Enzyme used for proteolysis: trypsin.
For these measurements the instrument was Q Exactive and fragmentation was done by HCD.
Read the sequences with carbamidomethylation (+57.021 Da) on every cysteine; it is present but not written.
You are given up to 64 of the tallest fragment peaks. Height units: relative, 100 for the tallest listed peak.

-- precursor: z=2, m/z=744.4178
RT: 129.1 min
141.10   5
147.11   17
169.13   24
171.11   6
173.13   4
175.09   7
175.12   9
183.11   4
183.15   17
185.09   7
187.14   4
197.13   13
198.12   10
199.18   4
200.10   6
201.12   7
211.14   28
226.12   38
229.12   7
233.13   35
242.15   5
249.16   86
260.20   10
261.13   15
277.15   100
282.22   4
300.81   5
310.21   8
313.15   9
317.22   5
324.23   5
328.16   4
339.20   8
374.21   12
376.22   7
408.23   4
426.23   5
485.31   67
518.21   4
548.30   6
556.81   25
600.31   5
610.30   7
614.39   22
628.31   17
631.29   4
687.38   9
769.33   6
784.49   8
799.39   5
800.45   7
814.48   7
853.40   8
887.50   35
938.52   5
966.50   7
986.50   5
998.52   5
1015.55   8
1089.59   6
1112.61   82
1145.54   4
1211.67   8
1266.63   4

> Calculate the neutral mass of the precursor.
The neutral mass is 1486.821 Da, from (m/z − 1.00728) × 2.

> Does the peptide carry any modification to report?
Yes, it is modified: oxidation on W8.

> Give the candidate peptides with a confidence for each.
LYVPQSLW(ox)PQIK
Reliability: 90%

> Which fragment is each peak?
y1+ = 147.11 | int VP-CO = 169.13 | int SL-CO = 173.13 | int SL-H2O = 183.11 | int VP = 197.13 | int PQ-CO = 198.12 | int SL = 201.12 | int PQ = 226.12 | int QI = 242.15 | a2+ = 249.16 | y2+ = 260.20 | b2+ = 277.15 | int PQS = 313.15 | int PQI = 339.20 | b3+ = 376.22 | int PQSL = 426.23 | y4+ = 485.31 | y9-NH3++ = 548.30 | y9++ = 556.81 | int PQSLW(ox) = 628.31 | y5+ = 687.38 | y6+ = 800.45 | y7+ = 887.50 | b8-NH3+ = 986.50 | y8-NH3+ = 998.52 | y8+ = 1015.55 | y9+ = 1112.61 | y10+ = 1211.67

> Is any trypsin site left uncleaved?
There are none.